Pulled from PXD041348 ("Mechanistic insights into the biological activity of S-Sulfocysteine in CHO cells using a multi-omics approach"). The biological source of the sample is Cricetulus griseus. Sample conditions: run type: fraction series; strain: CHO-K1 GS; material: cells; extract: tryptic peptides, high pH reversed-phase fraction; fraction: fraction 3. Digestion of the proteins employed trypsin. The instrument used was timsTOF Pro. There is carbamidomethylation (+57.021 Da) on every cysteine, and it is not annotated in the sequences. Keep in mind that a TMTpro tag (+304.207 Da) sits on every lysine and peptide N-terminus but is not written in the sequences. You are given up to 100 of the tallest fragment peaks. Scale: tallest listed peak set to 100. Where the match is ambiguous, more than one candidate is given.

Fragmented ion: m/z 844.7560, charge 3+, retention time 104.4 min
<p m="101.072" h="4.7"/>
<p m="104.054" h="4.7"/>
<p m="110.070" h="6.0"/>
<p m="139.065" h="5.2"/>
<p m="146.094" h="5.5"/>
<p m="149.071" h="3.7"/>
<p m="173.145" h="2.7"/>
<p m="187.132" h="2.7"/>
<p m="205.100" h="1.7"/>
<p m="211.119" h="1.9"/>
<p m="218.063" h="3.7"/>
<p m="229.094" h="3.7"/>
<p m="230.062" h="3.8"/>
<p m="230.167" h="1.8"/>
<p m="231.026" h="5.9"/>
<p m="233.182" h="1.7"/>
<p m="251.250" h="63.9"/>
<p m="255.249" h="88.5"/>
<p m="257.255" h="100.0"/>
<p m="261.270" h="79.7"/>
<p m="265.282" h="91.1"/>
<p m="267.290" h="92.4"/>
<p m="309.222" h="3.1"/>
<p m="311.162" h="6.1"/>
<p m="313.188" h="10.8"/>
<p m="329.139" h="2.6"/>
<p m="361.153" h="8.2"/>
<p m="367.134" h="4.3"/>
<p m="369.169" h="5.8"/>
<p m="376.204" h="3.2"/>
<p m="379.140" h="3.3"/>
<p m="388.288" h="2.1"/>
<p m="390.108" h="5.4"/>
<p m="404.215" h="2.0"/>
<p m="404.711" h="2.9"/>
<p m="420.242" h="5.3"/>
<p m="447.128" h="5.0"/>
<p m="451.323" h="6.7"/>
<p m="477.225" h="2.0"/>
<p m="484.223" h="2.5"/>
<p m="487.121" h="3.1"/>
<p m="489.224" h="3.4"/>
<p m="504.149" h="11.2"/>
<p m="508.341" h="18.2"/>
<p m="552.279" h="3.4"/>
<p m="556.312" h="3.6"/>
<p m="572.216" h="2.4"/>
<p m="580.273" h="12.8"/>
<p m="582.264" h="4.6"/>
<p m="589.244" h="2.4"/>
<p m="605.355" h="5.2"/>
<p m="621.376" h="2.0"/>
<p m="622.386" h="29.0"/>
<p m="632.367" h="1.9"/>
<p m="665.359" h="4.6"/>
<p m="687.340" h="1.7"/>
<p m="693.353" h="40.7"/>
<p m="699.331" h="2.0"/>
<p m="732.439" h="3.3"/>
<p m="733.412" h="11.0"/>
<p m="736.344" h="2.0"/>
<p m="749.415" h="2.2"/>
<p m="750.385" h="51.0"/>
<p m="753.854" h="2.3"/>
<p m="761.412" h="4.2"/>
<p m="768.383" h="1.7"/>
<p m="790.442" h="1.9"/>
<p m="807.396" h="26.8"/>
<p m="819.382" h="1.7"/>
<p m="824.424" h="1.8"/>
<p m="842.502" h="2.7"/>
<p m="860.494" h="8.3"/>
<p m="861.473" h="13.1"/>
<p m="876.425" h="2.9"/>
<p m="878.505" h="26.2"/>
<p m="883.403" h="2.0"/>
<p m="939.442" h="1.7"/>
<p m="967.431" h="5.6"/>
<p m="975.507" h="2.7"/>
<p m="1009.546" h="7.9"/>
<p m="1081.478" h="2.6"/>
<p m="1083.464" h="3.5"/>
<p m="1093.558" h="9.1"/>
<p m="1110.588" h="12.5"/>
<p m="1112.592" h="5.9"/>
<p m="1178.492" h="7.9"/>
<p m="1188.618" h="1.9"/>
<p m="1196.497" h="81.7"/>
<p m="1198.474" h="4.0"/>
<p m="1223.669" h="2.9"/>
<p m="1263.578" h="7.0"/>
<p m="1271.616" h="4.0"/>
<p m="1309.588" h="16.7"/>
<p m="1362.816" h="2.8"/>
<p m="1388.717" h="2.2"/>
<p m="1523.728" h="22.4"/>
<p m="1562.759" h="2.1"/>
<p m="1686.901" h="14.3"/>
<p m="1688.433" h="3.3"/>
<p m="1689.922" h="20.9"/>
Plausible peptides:
1) DCIGGCNDLITMQQNGK: 0.99
Calculated monoisotopic mass: 2531.2428 Da
Precursor mass error: +1.3 ppm
Share of listed intensity explained: 37%
Species: Cricetulus griseus
Neutral mass: 2531.246 Da
Fragment ions: [(101.072, "imm. Q"), (104.054, "imm. M"), (361.153, "int TMQ"), (390.108, "int CND"), (420.242, "b1"), (447.128, "int GCND"), (451.323, "y1"), (508.341, "y2"), (552.279, "a2"), (580.273, "b2"), (605.355, "y3-NH3"), (622.386, "y3"), (665.359, "a3"), (693.353, "b3"), (733.412, "y4-NH3"), (750.385, "b4"), (807.396, "b5"), (861.473, "y5-NH3"), (878.505, "y5"), (939.442, "a6"), (967.431, "b6"), (1009.546, "y6"), (1081.478, "b7"), (1093.558, "y7-NH3"), (1110.588, "y7"), (1178.492, "b8-H2O"), (1196.497, "b8"), (1223.669, "y8"), (1309.588, "b9"), (1523.728, "b11")]